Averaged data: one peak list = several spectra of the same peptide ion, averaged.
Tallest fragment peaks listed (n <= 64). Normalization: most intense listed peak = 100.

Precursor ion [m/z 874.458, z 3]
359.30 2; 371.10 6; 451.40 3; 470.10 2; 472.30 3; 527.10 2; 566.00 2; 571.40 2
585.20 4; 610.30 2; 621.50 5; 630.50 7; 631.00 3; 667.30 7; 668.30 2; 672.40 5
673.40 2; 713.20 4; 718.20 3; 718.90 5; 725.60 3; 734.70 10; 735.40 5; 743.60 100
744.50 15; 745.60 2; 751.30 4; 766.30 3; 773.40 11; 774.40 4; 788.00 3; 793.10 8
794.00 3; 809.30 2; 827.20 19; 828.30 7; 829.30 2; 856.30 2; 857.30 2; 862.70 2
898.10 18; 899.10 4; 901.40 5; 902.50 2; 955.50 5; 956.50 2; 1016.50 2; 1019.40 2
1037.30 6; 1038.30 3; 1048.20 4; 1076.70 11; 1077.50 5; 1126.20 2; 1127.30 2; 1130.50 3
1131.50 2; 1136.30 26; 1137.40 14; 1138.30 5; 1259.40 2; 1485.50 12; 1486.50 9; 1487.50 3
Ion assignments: b3 = 371.10; b4 = 470.10; y4 = 472.30; b5 = 527.10; y6 = 672.40; y6+i = 673.40; y13-NH3²⁺ or y13-H2O²⁺ = 734.70; y13²⁺ = 743.60; y7 = 773.40; y7+i = 774.40; b8-H2O = 809.30; b8 = 827.20; b8+i = 828.30; y16²⁺ = 898.10; y8 = 901.40; y8+i = 902.50; y17²⁺ = 955.50; y9 = 1016.50; b10 = 1037.30; b10+i = 1038.30; y19²⁺ = 1048.20; y20²⁺ = 1076.70; y10 = 1130.50; y10+i = 1131.50; b11 = 1136.30; b11+i = 1137.40; y13 = 1485.50; y13+i = 1486.50
Best hit: Q(pyro)MQVGGKDPLVPEENDKTTVIALR 99%
Intensity explained: 69%
Bonds covered: 13 of 23
Species: Escherichia coli
Order taken from the database: Q1-Q3, G6-K7, P9-L10, P12-E14, T19-V20, I21-R24

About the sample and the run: Species: Escherichia coli. Fragmentation type: CID. Fragments were measured at unit resolution, so match them within 0.5 m/z.